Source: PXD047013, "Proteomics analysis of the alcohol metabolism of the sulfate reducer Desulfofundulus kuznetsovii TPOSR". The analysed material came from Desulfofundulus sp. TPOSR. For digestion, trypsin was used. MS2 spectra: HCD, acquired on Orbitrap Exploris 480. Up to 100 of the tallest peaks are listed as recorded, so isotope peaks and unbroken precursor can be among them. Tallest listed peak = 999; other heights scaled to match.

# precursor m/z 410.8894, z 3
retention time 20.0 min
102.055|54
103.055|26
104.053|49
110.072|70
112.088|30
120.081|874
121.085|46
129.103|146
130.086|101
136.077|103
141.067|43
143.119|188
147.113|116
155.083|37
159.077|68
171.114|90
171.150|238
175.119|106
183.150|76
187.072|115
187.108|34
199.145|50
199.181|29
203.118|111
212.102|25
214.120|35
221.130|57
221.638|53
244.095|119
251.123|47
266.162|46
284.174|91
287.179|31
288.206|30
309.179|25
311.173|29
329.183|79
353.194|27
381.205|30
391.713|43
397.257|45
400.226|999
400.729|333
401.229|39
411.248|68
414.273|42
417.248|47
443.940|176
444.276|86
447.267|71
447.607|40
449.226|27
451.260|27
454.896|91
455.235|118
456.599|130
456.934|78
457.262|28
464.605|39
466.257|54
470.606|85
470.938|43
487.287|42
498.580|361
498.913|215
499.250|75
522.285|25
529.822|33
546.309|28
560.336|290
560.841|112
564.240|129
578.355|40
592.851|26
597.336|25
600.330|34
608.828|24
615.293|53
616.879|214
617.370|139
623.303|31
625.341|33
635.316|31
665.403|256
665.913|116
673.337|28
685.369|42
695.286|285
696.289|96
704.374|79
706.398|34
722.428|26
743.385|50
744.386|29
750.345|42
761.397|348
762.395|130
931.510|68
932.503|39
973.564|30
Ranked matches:
#1 LGEGIGSGYLHK [very strong, 99%]
Elemental formula: C55H87N15O17 | Monoisotopic mass: 1229.6404 Da | Precursor mass error: +4.8 ppm | Matched intensity: 19% | Measured neutral mass: 1229.646 Da | Stretches of unproven order: L1-G2, G4-I5, G8-Y9
Fragment assignments:
immonium E	102.06
immonium H	110.07
y1-H2O	129.10
y1-NH3	130.09
immonium Y	136.08
a2	143.12
y1	147.11
b2	171.11
y2-H2O	266.16
y2	284.17
y5^2+	309.18
y9^3+	311.17
y7^2+	381.21
y3	397.26
y9^2+	466.26
y6	704.37
y7-H2O	743.39
y7-H2O isotope	744.39
y7	761.40
y7 isotope	762.40
y9	931.51